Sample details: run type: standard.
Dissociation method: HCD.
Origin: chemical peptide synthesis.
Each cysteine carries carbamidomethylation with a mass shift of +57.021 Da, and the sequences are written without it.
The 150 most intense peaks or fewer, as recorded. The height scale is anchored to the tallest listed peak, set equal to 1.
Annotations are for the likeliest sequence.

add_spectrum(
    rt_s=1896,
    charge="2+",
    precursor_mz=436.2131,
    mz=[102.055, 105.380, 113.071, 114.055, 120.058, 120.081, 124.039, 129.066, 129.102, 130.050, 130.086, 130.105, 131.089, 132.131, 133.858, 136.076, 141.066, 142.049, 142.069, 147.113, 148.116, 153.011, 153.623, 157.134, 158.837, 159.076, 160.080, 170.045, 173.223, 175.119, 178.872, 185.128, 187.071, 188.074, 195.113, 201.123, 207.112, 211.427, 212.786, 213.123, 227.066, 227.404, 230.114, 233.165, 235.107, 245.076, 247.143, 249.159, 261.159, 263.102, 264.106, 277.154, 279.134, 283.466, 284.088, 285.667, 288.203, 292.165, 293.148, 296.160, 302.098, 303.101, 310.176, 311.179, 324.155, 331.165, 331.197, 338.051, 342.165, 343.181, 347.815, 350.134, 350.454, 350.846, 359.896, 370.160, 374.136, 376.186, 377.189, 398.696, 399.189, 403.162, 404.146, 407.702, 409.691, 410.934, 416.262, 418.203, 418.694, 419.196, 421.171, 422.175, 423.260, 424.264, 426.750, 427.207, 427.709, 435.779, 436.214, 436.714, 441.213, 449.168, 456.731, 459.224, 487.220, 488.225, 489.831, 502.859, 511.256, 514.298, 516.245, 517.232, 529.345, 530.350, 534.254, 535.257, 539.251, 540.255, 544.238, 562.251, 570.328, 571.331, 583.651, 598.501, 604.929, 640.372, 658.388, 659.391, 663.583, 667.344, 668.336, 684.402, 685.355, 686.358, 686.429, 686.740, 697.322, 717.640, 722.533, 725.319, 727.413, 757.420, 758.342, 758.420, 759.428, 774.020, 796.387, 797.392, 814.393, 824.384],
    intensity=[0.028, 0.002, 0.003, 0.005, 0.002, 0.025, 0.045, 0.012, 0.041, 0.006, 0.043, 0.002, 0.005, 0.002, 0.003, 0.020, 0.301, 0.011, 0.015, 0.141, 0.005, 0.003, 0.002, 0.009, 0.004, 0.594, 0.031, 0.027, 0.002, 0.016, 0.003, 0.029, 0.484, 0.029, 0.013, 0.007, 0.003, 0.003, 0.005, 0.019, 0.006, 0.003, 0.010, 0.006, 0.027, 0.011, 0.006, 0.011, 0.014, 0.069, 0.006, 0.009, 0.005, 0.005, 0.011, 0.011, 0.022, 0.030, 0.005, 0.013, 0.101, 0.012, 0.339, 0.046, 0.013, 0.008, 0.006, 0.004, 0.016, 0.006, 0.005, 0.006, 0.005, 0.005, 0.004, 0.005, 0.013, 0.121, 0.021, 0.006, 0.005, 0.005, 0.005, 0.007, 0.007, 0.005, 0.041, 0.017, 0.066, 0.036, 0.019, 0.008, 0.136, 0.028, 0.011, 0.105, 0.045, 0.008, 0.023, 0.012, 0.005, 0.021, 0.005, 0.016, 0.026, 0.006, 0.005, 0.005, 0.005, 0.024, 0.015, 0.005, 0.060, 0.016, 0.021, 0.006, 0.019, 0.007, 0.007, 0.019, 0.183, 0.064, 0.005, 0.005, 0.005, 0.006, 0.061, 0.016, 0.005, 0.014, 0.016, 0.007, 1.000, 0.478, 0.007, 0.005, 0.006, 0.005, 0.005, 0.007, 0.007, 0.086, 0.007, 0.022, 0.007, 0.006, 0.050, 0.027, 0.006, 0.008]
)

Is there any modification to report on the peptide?
None to report.

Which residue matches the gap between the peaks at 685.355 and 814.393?
Taking the difference yields 129.038, in agreement with glutamate (E), residue mass 129.043.

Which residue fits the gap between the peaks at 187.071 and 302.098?
Gap of 115.027 observed, consistent with residue mass 115.027 for aspartate (D).

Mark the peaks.
147.113	y1 +K
310.176	y2 +Y
423.260	y3 +L
570.328	y4 +F
285.667	y4++
685.355	y5 +D
343.181	y5++
814.393	y6 +E
407.702	y6++
187.071	b2 +GE
302.098	b3 +D
449.168	b4 +F
562.251	b5 +L
725.319	b6 +Y
129.102	y1-H2O
130.086	y1-NH3
292.165	y2-H2O
293.148	y2-NH3
277.154	y4-NH3++
667.344	y5-H2O
796.387	y6-H2O
398.696	y6-H2O++
399.189	y6-NH3++
284.088	b3-H2O
544.238	b5-H2O
159.076	a2
421.171	a4
534.254	a5
697.322	a6
427.207	precursor-H2O++
436.214	precursor++
227.066	int ED-H2O
233.165	int FL-CO
235.107	int DF-CO
245.076	int ED
261.159	int FL
263.102	int DF
376.186	int DFL
539.251	int DFLY
102.055	imm(E)
120.081	imm(F)
136.076	imm(Y)
130.105	y1-H2O isotope
131.089	y1-NH3 isotope
148.116	y1 isotope
160.080	a2 isotope
188.074	b2 isotope
264.106	int DF isotope
303.101	b3 isotope
311.179	y2 isotope
377.189	int DFL isotope
422.175	a4 isotope
424.264	y3 isotope
427.709	precursor-H2O++ isotope
436.714	precursor++ isotope
535.257	a5 isotope
540.255	int DFLY isotope
571.331	y4 isotope
686.358	y5 isotope
797.392	y6-H2O isotope

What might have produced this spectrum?
#1 GEDFLYK: 98%

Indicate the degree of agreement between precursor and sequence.
The theoretical m/z is 436.2134, which gives an error of -0.8 ppm.

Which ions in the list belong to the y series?
y1, y2, y3, y4, y5 and y6.

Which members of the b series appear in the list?
b2, b3, b4, b5 and b6.

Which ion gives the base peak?
m/z 685.355 is identified as y5, representing the last 5 residues (DFLYK), charge 1+.